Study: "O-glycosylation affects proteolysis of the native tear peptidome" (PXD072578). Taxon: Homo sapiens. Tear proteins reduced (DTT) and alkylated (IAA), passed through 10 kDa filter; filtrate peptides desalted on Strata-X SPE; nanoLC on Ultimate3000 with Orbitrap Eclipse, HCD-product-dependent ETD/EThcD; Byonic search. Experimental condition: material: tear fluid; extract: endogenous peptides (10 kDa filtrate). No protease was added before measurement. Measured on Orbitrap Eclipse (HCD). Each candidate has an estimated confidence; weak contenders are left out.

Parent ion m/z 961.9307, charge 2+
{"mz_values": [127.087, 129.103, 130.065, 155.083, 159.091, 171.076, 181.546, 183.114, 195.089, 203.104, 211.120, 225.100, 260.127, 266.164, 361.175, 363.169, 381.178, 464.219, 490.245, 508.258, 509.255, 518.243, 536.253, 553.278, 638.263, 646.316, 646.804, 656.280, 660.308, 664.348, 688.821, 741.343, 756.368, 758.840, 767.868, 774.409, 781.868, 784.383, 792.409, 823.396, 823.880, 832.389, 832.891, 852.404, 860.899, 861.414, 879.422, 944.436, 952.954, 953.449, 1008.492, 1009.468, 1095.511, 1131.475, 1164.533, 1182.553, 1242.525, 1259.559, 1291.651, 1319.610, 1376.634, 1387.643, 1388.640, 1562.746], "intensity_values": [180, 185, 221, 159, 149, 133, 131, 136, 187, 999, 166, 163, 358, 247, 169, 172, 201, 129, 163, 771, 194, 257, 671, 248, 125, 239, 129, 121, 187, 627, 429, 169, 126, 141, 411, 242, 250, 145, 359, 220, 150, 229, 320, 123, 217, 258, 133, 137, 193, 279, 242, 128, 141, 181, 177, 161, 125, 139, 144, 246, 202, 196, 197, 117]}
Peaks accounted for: 203.104 is y2, 260.127 is y3, 361.175 is y4, 741.343 is y7, 1131.475 is y11, 1259.559 is y12, 1387.643 is y13, 536.253 is b5, 664.348 is b6, 792.409 is b7, 1008.492 is b9, 1095.511 is b10, 1182.553 is b11, 1319.610 is b12, 660.308 is b12++, 1376.634 is b13, 688.821 is b13++, 781.868 is b14++, 832.389 is b15++, 860.899 is b16++, 1242.525 is y12-NH3, 381.178 is b4-H2O, 518.243 is b5-H2O, 774.409 is b7-H2O, 1164.533 is b11-H2O, 823.880 is b15-NH3++, 183.114 is a2, 508.258 is a5, 952.954 is prec-H2O++, 127.087 is int(GP-CO), 155.083 is int(GP), 195.089 is int(HG), 225.100 is int(SH), 266.164 is int(HK), 159.091 is W immonium, 832.891 is b15++ isotope, 953.449 is prec-H2O++ isotope, 1388.640 is y13 isotope
Match: [Gln->pyro-Glu]-QVSTHKQSESSHGWTGPS, 0.99
Formula: C81H119N25O30; Theoretical neutral mass: 1921.8555 Da; Matched intensity: 70%; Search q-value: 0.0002; Organism: Homo sapiens; Order not fixed by the main ion series: Q1-H5, S8-E9, P17-S18